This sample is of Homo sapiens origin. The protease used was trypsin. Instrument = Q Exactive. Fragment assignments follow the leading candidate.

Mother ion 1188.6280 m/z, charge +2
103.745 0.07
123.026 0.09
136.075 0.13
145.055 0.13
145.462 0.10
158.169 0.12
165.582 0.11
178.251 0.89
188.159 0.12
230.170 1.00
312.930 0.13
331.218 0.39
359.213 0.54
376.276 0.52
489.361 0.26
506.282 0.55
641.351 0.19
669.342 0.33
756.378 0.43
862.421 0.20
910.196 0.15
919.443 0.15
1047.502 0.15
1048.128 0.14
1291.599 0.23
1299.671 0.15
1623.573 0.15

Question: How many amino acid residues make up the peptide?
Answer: Its length is 16 residues.

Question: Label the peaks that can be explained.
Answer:
y1 376.276
y2 489.361
b1 359.213
b2 506.282
b3 669.342
b4 756.378
b5 919.443
b6 1047.502
a1 331.218
a3 641.351
immonium Y 136.075
intact tag 230.170

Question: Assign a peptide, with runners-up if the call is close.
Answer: [+229.1629]-EFYSYQNEAVAIENIK[+229.1629]
How sure: near certain

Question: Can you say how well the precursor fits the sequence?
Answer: m/z calculated: 1188.6280. Resulting error: 0.0 ppm.

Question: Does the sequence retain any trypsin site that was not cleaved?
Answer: No, none.

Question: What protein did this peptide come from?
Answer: Microsomal triglyceride transfer protein large subunit (MTTP, P55157), residues 134 to 149.

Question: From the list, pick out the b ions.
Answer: b1, b2, b3, b4, b5 and b6.